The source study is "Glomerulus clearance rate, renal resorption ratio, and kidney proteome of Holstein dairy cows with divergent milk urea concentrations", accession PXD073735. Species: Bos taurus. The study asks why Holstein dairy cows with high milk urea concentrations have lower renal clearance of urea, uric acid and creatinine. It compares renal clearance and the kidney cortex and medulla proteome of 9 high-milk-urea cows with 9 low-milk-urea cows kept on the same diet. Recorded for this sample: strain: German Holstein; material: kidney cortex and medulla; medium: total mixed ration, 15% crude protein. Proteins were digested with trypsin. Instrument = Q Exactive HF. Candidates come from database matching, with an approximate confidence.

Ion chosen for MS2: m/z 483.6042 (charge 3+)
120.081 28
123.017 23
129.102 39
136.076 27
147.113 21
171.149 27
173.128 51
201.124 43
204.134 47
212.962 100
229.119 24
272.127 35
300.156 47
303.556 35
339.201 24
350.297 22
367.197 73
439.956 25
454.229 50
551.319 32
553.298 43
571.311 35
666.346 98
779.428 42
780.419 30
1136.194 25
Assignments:
147.113 y1
204.134 y2
367.197 y3
551.319 y5
666.346 y6
779.428 y7
201.124 b2
571.311 b6
129.102 y1-H2O
553.298 b6-H2O
173.128 a2
229.119 int LD
300.156 int LDA
136.076 imm(Y)
Proposed sequence: VTVVDGVLDALYGK (0.99)
Calculated monoisotopic mass: 1447.7922 Da | Share of listed intensity explained: 60% | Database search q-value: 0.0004 | Taxon: Bos taurus | Precursor neutral mass: 1447.791 Da | Residues whose order the peaks leave open: V1-T2, V3-G6, A10-L11